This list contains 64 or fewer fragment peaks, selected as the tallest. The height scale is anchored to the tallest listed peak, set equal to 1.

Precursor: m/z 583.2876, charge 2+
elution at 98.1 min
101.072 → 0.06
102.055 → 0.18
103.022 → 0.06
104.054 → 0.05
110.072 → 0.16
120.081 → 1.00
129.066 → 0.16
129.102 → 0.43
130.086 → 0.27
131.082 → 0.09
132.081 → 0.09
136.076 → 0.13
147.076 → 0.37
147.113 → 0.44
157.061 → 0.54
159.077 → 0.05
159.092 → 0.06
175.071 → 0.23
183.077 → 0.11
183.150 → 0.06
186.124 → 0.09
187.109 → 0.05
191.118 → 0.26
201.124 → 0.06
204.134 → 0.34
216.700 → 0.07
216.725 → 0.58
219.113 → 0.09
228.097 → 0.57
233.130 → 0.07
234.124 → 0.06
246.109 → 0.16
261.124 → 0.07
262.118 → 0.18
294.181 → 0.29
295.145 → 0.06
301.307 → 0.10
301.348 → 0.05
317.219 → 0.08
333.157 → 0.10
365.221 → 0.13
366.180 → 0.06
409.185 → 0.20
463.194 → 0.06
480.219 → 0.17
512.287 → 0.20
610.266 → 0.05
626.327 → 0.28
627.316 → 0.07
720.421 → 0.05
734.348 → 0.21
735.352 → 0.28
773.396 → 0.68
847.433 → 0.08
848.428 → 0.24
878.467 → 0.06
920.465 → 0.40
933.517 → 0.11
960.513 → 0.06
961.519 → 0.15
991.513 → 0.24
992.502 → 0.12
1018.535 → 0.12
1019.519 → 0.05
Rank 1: SSAFFNFAFK [99%]
Modified residues: none | Monoisotopic mass: 1164.5604 Da | Precursor error: +0.2 ppm | Matched intensity: 62% | Bonds covered: 8 of 9 | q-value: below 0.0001 | Protein: Mast/stem cell growth factor receptor Kit (Kit, P05532) | Protein positions: 503-512 | Organism: Mus musculus | Observed mass: 1164.561 Da
Matched peaks:
101.072 → 0.06 (none)
102.055 → 0.18 (none)
103.022 → 0.06 (none)
104.054 → 0.05 (none)
110.072 → 0.16 (none)
120.081 → 1.00 (immonium F)
129.066 → 0.16 (none)
129.102 → 0.43 (y1-H2O)
130.086 → 0.27 (y1-NH3)
131.082 → 0.09 (internal-SA-CO)
132.081 → 0.09 (none)
136.076 → 0.13 (none)
147.076 → 0.37 (a2)
147.113 → 0.44 (y1)
157.061 → 0.54 (b2-H2O)
159.077 → 0.05 (internal-SA)
159.092 → 0.06 (none)
175.071 → 0.23 (b2)
183.077 → 0.11 (none)
183.150 → 0.06 (none)
186.124 → 0.09 (none)
187.109 → 0.05 (none)
191.118 → 0.26 (internal-AF-CO)
201.124 → 0.06 (none)
204.134 → 0.34 (none)
216.700 → 0.07 (none)
216.725 → 0.58 (none)
219.113 → 0.09 (internal-AF)
228.097 → 0.57 (b3-H2O)
233.130 → 0.07 (none)
234.124 → 0.06 (internal-FN-CO)
246.109 → 0.16 (b3)
261.124 → 0.07 (none)
262.118 → 0.18 (internal-FN)
294.181 → 0.29 (y2)
295.145 → 0.06 (internal-FF)
301.307 → 0.10 (none)
301.348 → 0.05 (none)
317.219 → 0.08 (none)
333.157 → 0.10 (internal-NFA)
365.221 → 0.13 (y3)
366.180 → 0.06 (internal-AFF)
409.185 → 0.20 (internal-FFN)
463.194 → 0.06 (none)
480.219 → 0.17 (none)
512.287 → 0.20 (y4)
610.266 → 0.05 (none)
626.327 → 0.28 (y5)
627.316 → 0.07 (none)
720.421 → 0.05 (none)
734.348 → 0.21 (none)
735.352 → 0.28 (none)
773.396 → 0.68 (y6)
847.433 → 0.08 (none)
848.428 → 0.24 (none)
878.467 → 0.06 (none)
920.465 → 0.40 (y7)
933.517 → 0.11 (none)
960.513 → 0.06 (none)
961.519 → 0.15 (none)
991.513 → 0.24 (y8)
992.502 → 0.12 (none)
1018.535 → 0.12 (none)
1019.519 → 0.05 (none)

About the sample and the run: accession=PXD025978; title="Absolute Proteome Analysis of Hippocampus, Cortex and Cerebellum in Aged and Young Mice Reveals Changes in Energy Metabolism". The sample was sourced from Mus musculus. The sample: strain: C57BL/10J; extract: SDS lysate, MED FASP LysC and trypsin digest. Protease for the digest: trypsin. Instrument = Q Exactive HF; fragmentation = HCD.